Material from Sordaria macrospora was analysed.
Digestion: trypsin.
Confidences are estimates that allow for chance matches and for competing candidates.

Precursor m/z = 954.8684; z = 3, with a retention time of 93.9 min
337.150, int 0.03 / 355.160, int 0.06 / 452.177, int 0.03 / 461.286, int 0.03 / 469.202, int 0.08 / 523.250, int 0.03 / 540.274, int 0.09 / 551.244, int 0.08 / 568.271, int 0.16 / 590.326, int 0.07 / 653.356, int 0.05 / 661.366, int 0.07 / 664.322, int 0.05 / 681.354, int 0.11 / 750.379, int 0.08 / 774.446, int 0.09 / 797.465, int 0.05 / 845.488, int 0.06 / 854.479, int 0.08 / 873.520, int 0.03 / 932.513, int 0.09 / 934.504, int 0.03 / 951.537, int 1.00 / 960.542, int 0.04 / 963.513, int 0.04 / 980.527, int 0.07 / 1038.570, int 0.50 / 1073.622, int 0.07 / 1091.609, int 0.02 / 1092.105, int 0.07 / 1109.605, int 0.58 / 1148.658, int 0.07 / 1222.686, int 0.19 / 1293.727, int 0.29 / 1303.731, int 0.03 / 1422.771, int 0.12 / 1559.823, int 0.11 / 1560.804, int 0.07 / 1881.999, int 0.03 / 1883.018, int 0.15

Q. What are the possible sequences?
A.
- [-17.0265]-QDKNVLSLVPILHEAIASPGPNGAIVAR (99%)

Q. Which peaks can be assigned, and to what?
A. 951.537 (y10); 1109.605 (y12); 1038.570 (y11); 1293.727 (y14); 1222.686 (y13); 568.271 (b5); 1883.018 (y19); 1422.771 (y15); 1559.823 (y16); 681.354 (b6); 540.274 (a5); 750.379 (b7-H2O); 469.202 (b4); 551.244 (b5-NH3); 854.479 (y9); 590.326 (PILHE internal); 980.527 (b9); 661.366 (PILHEA internal); 355.160 (b3); 664.322 (b6-NH3); 797.465 (y8); 653.356 (a6); 963.513 (b9-NH3); 461.286 (PILH internal); 934.504 (y10-NH3); 452.177 (b4-NH3); 337.150 (b3-H2O); 1091.609 (y22++)

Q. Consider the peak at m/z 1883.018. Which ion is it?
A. m/z 1883.018 is assigned as y19, that is, the last 19 residues (PILHEAIASPGPNGAIVAR), charge 1+.

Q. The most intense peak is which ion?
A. The peak at m/z 951.537 is y10: the last 10 residues (PGPNGAIVAR), charge 1+.

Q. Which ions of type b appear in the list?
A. b3, b4, b5, b6 and b9.

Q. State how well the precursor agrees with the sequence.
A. The expected m/z is 954.8661, making the error +2.5 ppm.